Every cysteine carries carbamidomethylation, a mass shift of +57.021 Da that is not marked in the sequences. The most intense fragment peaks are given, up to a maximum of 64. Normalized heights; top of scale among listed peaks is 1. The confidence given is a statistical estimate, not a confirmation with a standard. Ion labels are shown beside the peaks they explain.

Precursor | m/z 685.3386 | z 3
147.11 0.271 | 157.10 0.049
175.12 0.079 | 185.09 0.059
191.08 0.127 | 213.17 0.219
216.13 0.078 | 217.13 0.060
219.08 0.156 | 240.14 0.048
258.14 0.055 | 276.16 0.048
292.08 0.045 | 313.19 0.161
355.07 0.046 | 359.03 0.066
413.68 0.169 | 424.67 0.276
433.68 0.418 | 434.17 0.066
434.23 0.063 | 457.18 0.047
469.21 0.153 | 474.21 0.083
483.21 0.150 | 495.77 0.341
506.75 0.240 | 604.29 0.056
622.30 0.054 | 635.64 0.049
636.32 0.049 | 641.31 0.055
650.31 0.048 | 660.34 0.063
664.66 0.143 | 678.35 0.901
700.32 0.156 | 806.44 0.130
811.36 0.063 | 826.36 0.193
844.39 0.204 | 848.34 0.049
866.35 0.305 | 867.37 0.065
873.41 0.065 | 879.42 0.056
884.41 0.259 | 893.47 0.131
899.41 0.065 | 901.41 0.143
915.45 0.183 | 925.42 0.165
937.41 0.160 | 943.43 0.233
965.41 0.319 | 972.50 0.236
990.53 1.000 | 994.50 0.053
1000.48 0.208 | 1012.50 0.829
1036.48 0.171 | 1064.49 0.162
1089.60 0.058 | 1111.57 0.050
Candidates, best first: unassigned
Neutral mass: 2052.994 Da

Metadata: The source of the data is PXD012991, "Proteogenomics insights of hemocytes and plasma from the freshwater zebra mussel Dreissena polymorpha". Sample source (organism): Dreissena polymorpha. The protease used was trypsin. Spectra from Q Exactive.